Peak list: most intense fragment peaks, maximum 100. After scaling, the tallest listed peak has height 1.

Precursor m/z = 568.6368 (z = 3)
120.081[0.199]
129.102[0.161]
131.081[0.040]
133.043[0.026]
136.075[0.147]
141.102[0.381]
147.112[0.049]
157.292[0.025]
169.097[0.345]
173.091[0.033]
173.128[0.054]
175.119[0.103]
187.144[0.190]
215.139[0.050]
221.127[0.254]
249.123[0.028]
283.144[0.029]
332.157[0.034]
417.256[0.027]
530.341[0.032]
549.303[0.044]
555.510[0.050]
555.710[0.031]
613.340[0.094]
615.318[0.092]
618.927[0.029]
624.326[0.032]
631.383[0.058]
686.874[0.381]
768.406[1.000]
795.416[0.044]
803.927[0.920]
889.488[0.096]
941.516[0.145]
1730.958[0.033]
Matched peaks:
y1	175.119
y2	417.256
y3	530.341
y7	941.516
y9^2+	613.340
y10^2+	686.874
y11^2+	768.406
y12^2+	803.927
b2	169.097
b3	332.157
y12-NH3^2+	795.416
a2	141.102
immonium F	120.081
immonium Y	136.075
First choice: PAYFQRPENALK[GG]R
Confidence in the match: 99%
PTMs: a diglycine remnant of ubiquitin on K12
Formula: C76H118N24O21
Error: -1.0 ppm
Explained intensity: 73%
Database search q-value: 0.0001
Protein match: Eukaryotic translation initiation factor 3 subunit A (Eif3a, P23116)
Species: Mus musculus
Order taken from the database: Q5-R6, P7-A10

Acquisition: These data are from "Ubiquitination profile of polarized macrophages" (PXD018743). Biological source: Mus musculus. Sample conditions: material: macrophages; treatment: lipopolysaccharide; extract: K-ε-GG ubiquitin remnant peptide enrichment. The proteins had been digested by trypsin. The peptide ions were fragmented by HCD; the mass spectrometer was Q Exactive.